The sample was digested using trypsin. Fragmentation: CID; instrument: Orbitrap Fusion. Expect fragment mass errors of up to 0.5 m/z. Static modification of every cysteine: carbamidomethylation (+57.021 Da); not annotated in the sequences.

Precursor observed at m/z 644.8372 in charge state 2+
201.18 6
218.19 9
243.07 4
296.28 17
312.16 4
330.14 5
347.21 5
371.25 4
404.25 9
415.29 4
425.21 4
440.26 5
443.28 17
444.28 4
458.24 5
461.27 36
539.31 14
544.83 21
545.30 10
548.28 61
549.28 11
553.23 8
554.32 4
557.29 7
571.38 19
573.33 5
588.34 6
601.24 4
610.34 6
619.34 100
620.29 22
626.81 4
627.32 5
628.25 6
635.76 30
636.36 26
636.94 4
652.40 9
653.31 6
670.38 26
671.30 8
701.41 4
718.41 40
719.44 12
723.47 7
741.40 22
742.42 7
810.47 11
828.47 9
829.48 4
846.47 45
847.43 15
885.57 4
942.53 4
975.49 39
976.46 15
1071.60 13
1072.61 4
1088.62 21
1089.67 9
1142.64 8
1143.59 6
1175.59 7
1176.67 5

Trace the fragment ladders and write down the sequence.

The precursor, m/z 644.8372 with charge state 2+, has neutral mass 1287.660 Da.

y ladder from the C-terminus, baseline water + proton = 19.018:
y2 218.19: +199.17 = a gap that may be A + K/Q (this step gives no order)
y3 347.21: +129.02 = E
y4 404.25: +57.04 = G
y5 461.27: +57.02 = G
y6 548.28: +87.01 = S
y7 619.34: +71.06 = A
y8 718.41: +99.07 = V
y9 846.47: +128.06 = K/Q
y10 975.49: +129.02 = E
y11 1088.62: +113.13 = L/I
y12 1175.59: +86.97 = S
Spacing between the final y ion and MH+: 113.08 = L/I

b series from the N-terminal end, starting value H+ (1.007):
b? 443.28: +442.27 = a gap (residues unknown)
b? 571.38: +128.10 = K/Q
b? 670.38: +99.00 = V
b? 741.40: +71.02 = A
b? 828.47: +87.07 = S
b? 885.57: +57.10 = G
b? 942.53: +56.96 = G
b? 1071.60: +129.07 = E
b? 1142.64: +71.04 = A
MH+ - H2O - last b ion: 128.02 = K/Q

matched_peptide = ISIEQVASGGEAK; calculated_mass = 1287.667 Da. The mass differences alone cannot distinguish L from I or K from Q.

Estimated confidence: secure
Annotated peaks: 218.19 (y2) | 296.28 (b3-H2O) | 330.14 (y3-NH3) | 347.21 (y3) | 404.25 (y4) | 415.29 (a4) | 425.21 (b4-H2O) | 443.28 (b4) | 461.27 (y5) | 544.83 (y11 2+) | 548.28 (y6) | 549.28 (y6 isotope) | 553.23 (b5-H2O) | 571.38 (b5) | 588.34 (y12 2+) | 601.24 (y7-H2O) | 619.34 (y7) | 620.29 (y7 isotope) | 635.76 (prec-H2O 2+) | 652.40 (b6-H2O) | 670.38 (b6) | 671.30 (b6 isotope) | 701.41 (y8-NH3) | 718.41 (y8) | 719.44 (y8 isotope) | 723.47 (b7-H2O) | 741.40 (b7) | 742.42 (b7 isotope) | 810.47 (b8-H2O) | 828.47 (b8) | 846.47 (y9) | 847.43 (y9 isotope) | 885.57 (b9) | 942.53 (b10) | 975.49 (y10) | 976.46 (y10 isotope) | 1071.60 (b11) | 1072.61 (b11 isotope) | 1088.62 (y11) | 1089.67 (y11 isotope) | 1142.64 (b12) | 1143.59 (b12 isotope) | 1175.59 (y12) | 1176.67 (y12 isotope)